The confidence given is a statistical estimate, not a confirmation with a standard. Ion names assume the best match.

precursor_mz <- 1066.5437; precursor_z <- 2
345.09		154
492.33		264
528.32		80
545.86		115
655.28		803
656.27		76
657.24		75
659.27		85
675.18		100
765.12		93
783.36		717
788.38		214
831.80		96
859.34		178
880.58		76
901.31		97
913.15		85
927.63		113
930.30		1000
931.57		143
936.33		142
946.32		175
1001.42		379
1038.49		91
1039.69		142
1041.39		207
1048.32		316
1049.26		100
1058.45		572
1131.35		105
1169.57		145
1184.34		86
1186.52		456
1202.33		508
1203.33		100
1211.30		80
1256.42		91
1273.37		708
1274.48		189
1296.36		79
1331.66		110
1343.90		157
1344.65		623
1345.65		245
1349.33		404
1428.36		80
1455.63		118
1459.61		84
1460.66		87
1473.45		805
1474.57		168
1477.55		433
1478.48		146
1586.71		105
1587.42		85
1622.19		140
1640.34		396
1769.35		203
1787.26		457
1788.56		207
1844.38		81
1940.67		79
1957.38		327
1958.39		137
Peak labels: y3 345.09, y4 492.33, y5 655.28, y6 783.36, y7 930.30, y8 1001.42, y9 1058.45, y10 1186.52, y11 1273.37, y12 1344.65, y13 1473.45, y14 1586.71, y17++ 936.33, b6 659.27, b7 788.38, b8 859.34, b9 946.32, b11 1131.35, b12 1202.33, b13 1349.33, b14 1477.55, y9-NH3 1041.39, y10-NH3 1169.57, y11-NH3 1256.42, y13-H2O 1455.63, b5-H2O 528.32, b13-H2O 1331.66, b14-H2O 1459.61, b14-NH3 1460.66, b18-NH3 1940.67, y5 isotope 656.27, b12 isotope 1203.33, y11 isotope 1274.48, y12 isotope 1345.65, y13 isotope 1474.57, b14 isotope 1478.48
Proposed peptides:
* FLIGDIEASQGAFQYFGLR, about even, 50%
* FLIGDLEASQGAFQYFGLR, about even, 50%
The I/L forms fit the peaks equally well.

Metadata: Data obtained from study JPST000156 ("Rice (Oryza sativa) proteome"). The sample originates from Oryza sativa. Sample conditions: material: undifferentiated cultured cells; extract: tryptic digest. Digestion enzyme: trypsin. Source instrument: LTQ Orbitrap. MS2 resolution: low (0.5 m/z tolerance).